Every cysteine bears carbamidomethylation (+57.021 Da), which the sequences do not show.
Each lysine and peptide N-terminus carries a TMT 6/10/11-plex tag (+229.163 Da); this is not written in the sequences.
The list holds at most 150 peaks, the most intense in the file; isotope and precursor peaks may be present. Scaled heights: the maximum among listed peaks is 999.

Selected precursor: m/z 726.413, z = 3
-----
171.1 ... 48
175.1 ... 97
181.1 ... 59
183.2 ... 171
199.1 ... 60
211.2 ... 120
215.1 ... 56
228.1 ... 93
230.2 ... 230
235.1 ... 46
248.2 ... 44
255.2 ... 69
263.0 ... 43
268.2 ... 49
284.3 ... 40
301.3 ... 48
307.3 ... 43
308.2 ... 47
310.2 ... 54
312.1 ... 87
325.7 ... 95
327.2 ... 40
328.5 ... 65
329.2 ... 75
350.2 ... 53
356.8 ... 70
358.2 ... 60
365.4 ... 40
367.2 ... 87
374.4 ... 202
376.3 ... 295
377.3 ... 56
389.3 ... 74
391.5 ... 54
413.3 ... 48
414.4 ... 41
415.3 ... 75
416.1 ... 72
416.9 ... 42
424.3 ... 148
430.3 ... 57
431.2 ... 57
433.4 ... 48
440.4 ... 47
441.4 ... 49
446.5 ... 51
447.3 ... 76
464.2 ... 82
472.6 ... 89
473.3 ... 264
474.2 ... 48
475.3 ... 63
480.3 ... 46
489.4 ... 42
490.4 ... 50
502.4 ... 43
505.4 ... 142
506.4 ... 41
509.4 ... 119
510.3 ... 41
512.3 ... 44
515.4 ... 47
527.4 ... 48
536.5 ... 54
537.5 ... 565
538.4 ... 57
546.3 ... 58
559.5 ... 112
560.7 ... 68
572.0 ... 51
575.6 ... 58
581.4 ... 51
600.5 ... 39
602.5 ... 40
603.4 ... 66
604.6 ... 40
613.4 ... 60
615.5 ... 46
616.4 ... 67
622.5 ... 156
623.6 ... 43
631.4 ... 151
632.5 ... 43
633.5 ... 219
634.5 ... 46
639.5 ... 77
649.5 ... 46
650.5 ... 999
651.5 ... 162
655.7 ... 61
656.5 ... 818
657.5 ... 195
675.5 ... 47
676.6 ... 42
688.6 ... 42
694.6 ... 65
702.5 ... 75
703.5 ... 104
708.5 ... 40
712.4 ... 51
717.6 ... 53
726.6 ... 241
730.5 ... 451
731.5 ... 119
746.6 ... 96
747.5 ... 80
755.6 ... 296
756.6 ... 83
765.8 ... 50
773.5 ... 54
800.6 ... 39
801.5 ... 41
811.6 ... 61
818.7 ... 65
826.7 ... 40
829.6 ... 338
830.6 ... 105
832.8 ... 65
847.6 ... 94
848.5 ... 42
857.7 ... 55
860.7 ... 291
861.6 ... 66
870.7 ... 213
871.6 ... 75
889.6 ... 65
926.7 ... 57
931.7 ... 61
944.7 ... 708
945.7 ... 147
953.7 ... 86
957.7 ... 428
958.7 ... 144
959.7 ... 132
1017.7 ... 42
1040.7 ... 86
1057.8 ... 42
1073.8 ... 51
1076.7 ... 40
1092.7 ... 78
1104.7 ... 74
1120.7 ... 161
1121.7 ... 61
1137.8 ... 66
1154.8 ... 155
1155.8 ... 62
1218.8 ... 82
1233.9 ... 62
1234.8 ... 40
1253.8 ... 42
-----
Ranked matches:
1) HGLIPLVNSM[Oxidation]DVPGILTR (confidence 99%)
Formula: C94[13C]4H166N25[15N]O27S | Calculated mass: 2176.2241 Da | Intensity explained: 34% | Protein's organism: Homo sapiens
Fragment matches: 175.1 (y1), 367.2 (b1), 374.4 (b5(2+)), 389.3 (y3), 424.3 (b2), 502.4 (y4), 509.4 (y9(2+) or a3), 537.5 (b3), 538.4 (b3+i), 559.5 (y5), 622.5 (a4), 650.5 (b4), 651.5 (b4+i), 656.5 (y6), 657.5 (y6+i), 755.6 (y7), 756.6 (y7+i), 829.6 (b14-H2O(2+)), 860.7 (b6), 861.6 (b6+i), 870.7 (y8), 871.6 (y8+i), 1017.7 (y9), 1073.8 (b8), 1104.7 (y10), 1218.8 (y11)

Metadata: Derived from Homo sapiens. The digest was prepared with trypsin. Spectra from Orbitrap Fusion, fragmentation method HCD. The fragment scans are low resolution (about ±0.5 m/z).